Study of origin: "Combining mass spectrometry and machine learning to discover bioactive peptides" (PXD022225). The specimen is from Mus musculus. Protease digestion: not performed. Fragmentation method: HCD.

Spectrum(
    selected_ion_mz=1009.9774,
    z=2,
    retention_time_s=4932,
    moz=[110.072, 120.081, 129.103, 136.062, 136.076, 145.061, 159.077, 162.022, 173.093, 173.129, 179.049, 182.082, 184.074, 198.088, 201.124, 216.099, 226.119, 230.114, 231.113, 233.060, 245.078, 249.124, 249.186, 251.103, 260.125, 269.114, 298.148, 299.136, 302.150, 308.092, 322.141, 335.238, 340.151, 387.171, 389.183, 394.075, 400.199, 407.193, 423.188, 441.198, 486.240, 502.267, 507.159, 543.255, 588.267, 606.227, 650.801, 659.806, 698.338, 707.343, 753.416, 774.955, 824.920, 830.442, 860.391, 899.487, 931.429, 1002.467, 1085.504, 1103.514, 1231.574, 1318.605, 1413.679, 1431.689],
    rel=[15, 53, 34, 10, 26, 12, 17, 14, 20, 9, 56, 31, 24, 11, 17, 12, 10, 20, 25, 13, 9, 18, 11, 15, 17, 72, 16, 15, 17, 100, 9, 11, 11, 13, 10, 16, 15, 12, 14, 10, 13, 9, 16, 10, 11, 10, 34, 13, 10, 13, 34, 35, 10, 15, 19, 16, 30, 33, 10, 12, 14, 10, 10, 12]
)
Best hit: YVHTGSSGAAATQSLFTASY
Match probability: 99%
Elemental formula: C89H131N23O31
Monoisotopic mass: 2017.9381 Da
Precursor mass error: +1.0 ppm
Intensity explained: 56%
Protein: Fructose-bisphosphate aldolase B (Aldob, Q91Y97)
Neutral mass: 2017.940 Da
Annotation:
imm. H: 110.07
imm. F: 120.08
imm. Y: 136.08
int. GS: 145.06
int. TG: 159.08
int. AT: 173.09
int. SL-CO: 173.13
y1: 182.08
int. QS-H2O: 198.09
int. SL: 201.12
int. QS: 216.10
int. TQ: 230.11
int. FT-H2O: 231.11
int. FT: 249.12
y2-H2O: 251.10
int. TAS: 260.13
y2: 269.11
y3-H2O: 322.14
y3: 340.15
b3: 400.20
int. FTAS: 407.19
y4-H2O: 423.19
y4: 441.20
b12-H2O^2: 543.26
y5: 588.27
b14-H2O^2: 650.80
b14^2: 659.81
b15-H2O^2: 707.34
b9: 860.39
b10: 931.43
b11: 1002.47
b12-H2O: 1085.50
b12: 1103.51
b13: 1231.57
b14: 1318.61
b15-H2O: 1413.68
b15: 1431.69